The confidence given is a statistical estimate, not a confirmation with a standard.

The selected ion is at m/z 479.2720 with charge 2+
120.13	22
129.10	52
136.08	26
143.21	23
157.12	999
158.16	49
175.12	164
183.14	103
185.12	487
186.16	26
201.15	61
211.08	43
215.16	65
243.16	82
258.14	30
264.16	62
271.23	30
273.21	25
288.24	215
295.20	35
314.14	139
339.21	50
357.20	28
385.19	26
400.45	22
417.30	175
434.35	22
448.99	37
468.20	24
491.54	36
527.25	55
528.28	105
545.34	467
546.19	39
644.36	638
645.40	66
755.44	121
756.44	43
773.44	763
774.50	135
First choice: ALEVQEIR 50%; or ALEVQELR 50%
The sequence fits with Ile and with Leu.
Annotation, taking the likeliest candidate: 175.12 is y1 | 288.24 is y2 | 417.30 is y3 | 545.34 is y4 | 273.21 is y4²⁺ | 644.36 is y5 | 773.44 is y6 | 185.12 is b2 | 314.14 is b3 | 271.23 is y2-NH3 | 527.25 is y4-H2O | 528.28 is y4-NH3 | 157.12 is a2 or y1-H2O | 755.44 is y6-H2O or a7 | 546.19 is y4 13C | 645.40 is y5 13C | 774.50 is y6 13C

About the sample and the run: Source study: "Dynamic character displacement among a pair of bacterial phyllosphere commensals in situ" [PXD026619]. Organisms in this study: Rhizobium sp. Leaf68 and Sphingomonas sp. Leaf257. Protease: trypsin. Instrument: Orbitrap Fusion, HCD. Fragment masses are of low resolution, good to about 0.5 m/z.